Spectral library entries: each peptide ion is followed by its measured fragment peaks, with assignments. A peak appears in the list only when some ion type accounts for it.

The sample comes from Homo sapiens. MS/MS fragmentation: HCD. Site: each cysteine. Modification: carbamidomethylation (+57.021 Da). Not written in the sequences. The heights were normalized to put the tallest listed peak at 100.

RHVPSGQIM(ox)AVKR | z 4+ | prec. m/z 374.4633
147.588 / 13.1% b2(2+)
175.120 / 16.5% y1
277.141 / 9.7% b2-17
294.168 / 100.0% b2
303.214 / 10.2% y2
365.242 / 41.4% a3
368.207 / 53.5% y10(3+)
370.173 / 11.8% PSGQ internal
393.237 / 62.8% b3
402.283 / 10.2% y3
459.765 / 17.4% y8(2+)
471.281 / 17.4% y9-64(2+)
473.321 / 30.2% y4
503.281 / 38.2% y9(2+)
519.809 / 17.5% y10-64(2+)
520.310 / 17.9% y10-64(2+)+i
551.809 / 44.6% y10(2+)
556.358 / 19.0% y5-64
620.355 / 14.4% y5
Chance of being right: 0.99

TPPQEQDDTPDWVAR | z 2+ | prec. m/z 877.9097
171.114 / 40.3% a2
199.109 / 14.5% b2
226.119 / 11.7% PQ internal
246.158 / 7.0% y2
531.307 / 41.9% y4
743.391 / 15.9% y6
770.342 / 12.2% y13-17(2+)
778.853 / 44.8% y13(2+)
827.385 / 100.0% y14(2+)
844.436 / 29.5% y7
1331.600 / 16.8% y11
1556.706 / 65.8% y13
Chance of being right: 0.99

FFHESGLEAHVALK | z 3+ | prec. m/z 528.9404
102.055 / 11.1% Imm-E
110.071 / 91.2% Imm-H
120.081 / 100.0% Imm-F
129.102 / 49.8% y1-18
130.086 / 41.4% y1-17
147.113 / 43.1% y1
209.103 / 6.1% AH internal
239.114 / 7.0% HE-28 internal
249.098 / 5.1% HE-18 internal
260.197 / 14.1% y2
267.109 / 24.3% HE internal
267.149 / 47.2% a2
285.135 / 13.2% FH internal
308.172 / 9.6% AHV internal
331.234 / 23.6% y3
379.209 / 6.4% AHVA internal
414.195 / 5.5% b3-18
430.303 / 23.6% y4
432.203 / 24.5% b3
561.247 / 7.4% b4
567.362 / 20.0% y5
638.399 / 23.0% y6
687.289 / 7.0% b6-18
705.300 / 13.5% b6
767.442 / 18.7% y7
818.385 / 13.7% b7
947.427 / 11.9% b8
1018.464 / 10.7% b9
1024.581 / 12.5% y10
1153.622 / 5.4% y11
Chance of being right: 0.90

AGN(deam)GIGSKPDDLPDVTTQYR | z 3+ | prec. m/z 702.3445
129.066 / 8.3% b2
185.092 / 8.7% PD-28 internal
213.087 / 43.2% PD internal
244.093 / 8.8% b3
301.115 / 17.6% b4
312.156 / 18.7% PDV internal
328.115 / 8.7% PDD internal
338.182 / 7.8% y2
386.204 / 31.1% a5
413.203 / 7.6% PDVT internal
414.199 / 11.3% b5
441.199 / 12.2% PDDL internal
466.243 / 8.9% y3
481.244 / 7.8% y8-18(2+)
490.247 / 78.4% y8(2+)
567.290 / 33.3% y4
668.337 / 79.9% y5
767.406 / 54.9% y6
846.417 / 31.6% y15(2+)
882.433 / 51.4% y7
979.486 / 100.0% y8
1013.454 / 28.1% b11
1108.525 / 9.4% b12-18
1126.539 / 36.3% b12
1419.685 / 19.9% y12
Chance of being right: 0.99

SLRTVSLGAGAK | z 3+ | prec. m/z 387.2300
129.066 / 5.8% GA internal
129.102 / 22.4% y1-18
130.086 / 11.4% y1-17
147.113 / 20.2% y1
173.128 / 54.8% a2
186.087 / 8.8% GAG internal
201.123 / 15.2% b2
218.150 / 9.1% y2
257.124 / 7.1% GAGA internal
275.171 / 25.2% y3
322.688 / 4.3% b6(2+)
329.229 / 11.9% a3
346.208 / 12.2% y4
357.224 / 10.6% b3
403.229 / 100.0% y5
430.278 / 5.9% a4
444.256 / 7.2% RTVS internal
458.273 / 15.8% b4
480.285 / 20.2% y10(2+)
516.313 / 23.0% y6
529.345 / 11.8% a5
557.341 / 21.8% b5
603.345 / 26.7% y7
616.376 / 9.6% a6
626.361 / 38.7% b6-18
644.371 / 55.9% b6
Chance of being right: 0.99

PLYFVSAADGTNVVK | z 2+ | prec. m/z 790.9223
120.082 / 69.6% Imm-F
129.103 / 56.3% y1-18
136.077 / 41.1% Imm-Y
147.113 / 13.5% y1
183.150 / 80.5% a2
211.145 / 100.0% b2
283.146 / 13.3% YF-28 internal
311.139 / 13.8% YF internal
374.207 / 66.6% b3
493.284 / 31.6% a4
521.274 / 46.1% b4
617.361 / 50.5% y6
732.398 / 28.6% y7
803.430 / 39.0% y8
874.463 / 13.6% y9
961.499 / 93.6% y10
1060.572 / 43.6% y11
1207.638 / 26.3% y12
1370.699 / 26.1% y13
Chance of being right: 0.99